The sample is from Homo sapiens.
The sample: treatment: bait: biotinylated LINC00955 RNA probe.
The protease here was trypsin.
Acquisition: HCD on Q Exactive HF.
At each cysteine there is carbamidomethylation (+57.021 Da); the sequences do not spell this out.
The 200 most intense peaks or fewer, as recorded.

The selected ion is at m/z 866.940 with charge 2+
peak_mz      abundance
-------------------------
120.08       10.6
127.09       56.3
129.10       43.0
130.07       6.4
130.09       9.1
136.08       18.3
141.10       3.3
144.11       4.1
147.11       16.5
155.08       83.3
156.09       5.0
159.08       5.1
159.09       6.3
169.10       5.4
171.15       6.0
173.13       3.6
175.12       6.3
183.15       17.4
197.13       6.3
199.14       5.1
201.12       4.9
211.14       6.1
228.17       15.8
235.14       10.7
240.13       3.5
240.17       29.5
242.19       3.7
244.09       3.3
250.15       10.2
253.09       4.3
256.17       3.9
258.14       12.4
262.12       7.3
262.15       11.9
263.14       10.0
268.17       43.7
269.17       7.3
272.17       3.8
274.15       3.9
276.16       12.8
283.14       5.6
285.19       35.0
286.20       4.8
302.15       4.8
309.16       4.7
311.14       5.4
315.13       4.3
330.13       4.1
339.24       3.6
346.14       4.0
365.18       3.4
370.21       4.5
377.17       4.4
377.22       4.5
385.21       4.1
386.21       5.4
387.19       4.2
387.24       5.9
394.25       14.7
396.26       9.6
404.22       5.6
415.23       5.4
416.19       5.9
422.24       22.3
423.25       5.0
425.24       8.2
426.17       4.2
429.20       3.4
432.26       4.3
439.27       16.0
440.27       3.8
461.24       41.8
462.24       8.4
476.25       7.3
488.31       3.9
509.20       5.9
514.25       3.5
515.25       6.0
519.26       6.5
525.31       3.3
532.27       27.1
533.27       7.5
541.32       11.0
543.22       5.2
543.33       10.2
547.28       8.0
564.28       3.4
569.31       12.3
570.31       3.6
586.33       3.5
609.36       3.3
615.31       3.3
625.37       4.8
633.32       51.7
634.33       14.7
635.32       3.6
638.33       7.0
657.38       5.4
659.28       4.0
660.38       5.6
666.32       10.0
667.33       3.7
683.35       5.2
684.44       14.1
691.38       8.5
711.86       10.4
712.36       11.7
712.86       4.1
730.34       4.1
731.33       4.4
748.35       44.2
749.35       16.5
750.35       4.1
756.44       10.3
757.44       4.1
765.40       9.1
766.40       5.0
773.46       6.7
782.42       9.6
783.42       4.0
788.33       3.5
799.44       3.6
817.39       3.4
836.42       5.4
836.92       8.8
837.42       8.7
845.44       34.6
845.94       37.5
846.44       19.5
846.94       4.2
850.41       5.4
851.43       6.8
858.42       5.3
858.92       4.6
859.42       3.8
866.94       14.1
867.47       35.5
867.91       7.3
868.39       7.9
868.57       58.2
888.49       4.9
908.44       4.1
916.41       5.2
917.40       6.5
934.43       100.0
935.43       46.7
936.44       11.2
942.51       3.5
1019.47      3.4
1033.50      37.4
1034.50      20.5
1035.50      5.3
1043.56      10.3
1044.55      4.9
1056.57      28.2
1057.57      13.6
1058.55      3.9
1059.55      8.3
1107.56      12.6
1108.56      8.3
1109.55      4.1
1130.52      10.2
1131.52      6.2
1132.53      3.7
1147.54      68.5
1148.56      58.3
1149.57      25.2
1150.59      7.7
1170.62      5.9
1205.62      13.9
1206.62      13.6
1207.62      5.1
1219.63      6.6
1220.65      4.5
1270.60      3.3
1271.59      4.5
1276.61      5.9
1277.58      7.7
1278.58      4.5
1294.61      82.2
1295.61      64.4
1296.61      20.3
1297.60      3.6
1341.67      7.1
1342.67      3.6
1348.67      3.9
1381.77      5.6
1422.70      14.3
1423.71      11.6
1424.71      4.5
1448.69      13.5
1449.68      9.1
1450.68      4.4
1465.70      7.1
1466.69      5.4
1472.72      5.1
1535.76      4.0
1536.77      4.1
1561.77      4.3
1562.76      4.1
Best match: GPIK[Carbamyl]FNVWDTAGQEK
Certainty: high
Competing matches: none in contention
Modifications: carbamylation on K4
Elemental formula: C78H117N21O24
Calculated mass: 1731.8580 Da
Backbone bonds with an ion: 13 of 14
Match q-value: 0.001
Taxon: Homo sapiens
Measured neutral mass: 1731.865 Da
Stretches of unproven order: G1-P2
Fragment assignments:
* 934.43 = y8
* 155.08 = b2
* 1294.61 = y11
* 1147.54 = y10
* 1295.61 = y11 M+1
* 127.09 = a2
* 633.32 = y6
* 935.43 = y8 M+1
* 748.35 = y7
* 268.17 = b3
* 129.10 = y1-H2O
* 461.24 = y4
* 1033.50 = y9
* 285.19 = IK[Carbamyl] internal
* 240.17 = a3
* 532.27 = y5
* 422.24 = b4-NH3
* 1034.50 = y9 M+1
* 1296.61 = y11 M+2
* 183.15 = PI-CO internal
* 749.35 = y7 M+1
* 147.11 = y1
* 439.27 = b4
* 634.33 = y6 M+1
* 866.94 = parent++
* 1448.69 = y12-NH3
* 276.16 = y2
* 258.14 = y2-H2O
* 569.31 = b5-NH3
* 936.44 = y8 M+2
* 120.08 = F immonium
* 1130.52 = y10-NH3
* 250.15 = b3-H2O
* 782.42 = b7-NH3
* 1449.68 = y12-NH3 M+1
* 130.09 = y1-NH3
* 462.24 = y4 M+1
* 1277.58 = y11-NH3
* 533.27 = y5 M+1
* 269.17 = b3 M+1
* 262.12 = FN internal
* 1465.70 = y12
* 917.40 = y8-NH3
* 159.09 = W immonium
* 1131.52 = y10-NH3 M+1
* 211.14 = PI internal
* 404.22 = y3
* 1035.50 = y9 M+2
* 858.42 = parent-NH3++
* 916.41 = y8-H2O
* 683.35 = b6-NH3
* 423.25 = b4-NH3 M+1
* 156.09 = b2 M+1
* 286.20 = IK[Carbamyl] internal M+1
* 858.92 = parent-NH3++ M+1
* 1278.58 = y11-NH3 M+1
* 1450.68 = y12-NH3 M+2
* 731.33 = y7-NH3
* 432.26 = IK[Carbamyl]F internal
* 1561.77 = y13-NH3
* 315.13 = GQE internal
* 387.19 = y3-NH3
* 1562.76 = y13-NH3 M+1
* 750.35 = y7 M+2
* 730.34 = y7-H2O
* 783.42 = b7-NH3 M+1
* 440.27 = b4 M+1
* 859.42 = parent-NH3++ M+2
* 1132.53 = y10-NH3 M+2
* 635.32 = y6 M+2
* 799.44 = b7
* 586.33 = b5
* 615.31 = y6-H2O